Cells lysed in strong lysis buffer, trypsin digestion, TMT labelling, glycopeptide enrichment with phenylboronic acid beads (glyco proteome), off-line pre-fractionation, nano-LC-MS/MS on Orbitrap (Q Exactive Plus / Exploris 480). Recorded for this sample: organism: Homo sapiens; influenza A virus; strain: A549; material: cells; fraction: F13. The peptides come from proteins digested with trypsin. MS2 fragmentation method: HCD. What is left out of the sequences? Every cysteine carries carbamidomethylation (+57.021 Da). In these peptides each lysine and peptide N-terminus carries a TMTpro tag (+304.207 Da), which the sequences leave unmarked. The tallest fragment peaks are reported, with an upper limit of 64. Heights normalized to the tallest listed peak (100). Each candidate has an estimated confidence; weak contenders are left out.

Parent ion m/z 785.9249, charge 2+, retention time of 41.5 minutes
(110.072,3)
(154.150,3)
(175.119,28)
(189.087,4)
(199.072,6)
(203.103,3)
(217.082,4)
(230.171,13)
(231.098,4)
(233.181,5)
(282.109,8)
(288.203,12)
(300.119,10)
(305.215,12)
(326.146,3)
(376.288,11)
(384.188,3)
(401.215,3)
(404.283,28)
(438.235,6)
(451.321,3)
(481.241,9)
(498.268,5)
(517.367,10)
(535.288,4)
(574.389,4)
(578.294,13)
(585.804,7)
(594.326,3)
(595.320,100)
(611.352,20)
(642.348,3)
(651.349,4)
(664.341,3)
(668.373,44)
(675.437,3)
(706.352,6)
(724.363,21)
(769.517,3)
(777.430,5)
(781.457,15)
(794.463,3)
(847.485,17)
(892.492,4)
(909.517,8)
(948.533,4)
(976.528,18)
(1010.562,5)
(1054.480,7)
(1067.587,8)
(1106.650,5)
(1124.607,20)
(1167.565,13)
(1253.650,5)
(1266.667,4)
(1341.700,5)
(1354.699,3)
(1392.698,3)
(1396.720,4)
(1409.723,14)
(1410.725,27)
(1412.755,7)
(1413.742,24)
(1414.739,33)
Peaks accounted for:
mz,ion
175.119,y1
401.215,y3
498.268,y4
595.320,y5
724.363,y6
1054.480,y10
1167.565,y11
404.283,b1
517.367,b2
574.389,b3
675.437,b4
847.485,b6
976.528,b7
1396.720,b11
384.188,y3-NH3
481.241,y4-NH3
578.294,y5-NH3
706.352,y6-H2O
376.288,a1
948.533,a7
305.215,intact tag
Peptide call: VLGTGDEPPPER
Match confidence: confident, 99%
Mods: only the fixed ones | Precursor error: +1.9 ppm | Share of listed intensity explained: 46% | Bonds covered: 9 of 11 | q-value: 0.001 | Precursor neutral mass: 1569.835 Da | Termini: one end was not made by the enzyme | Stretches of unproven order: G5-D6, P10-E11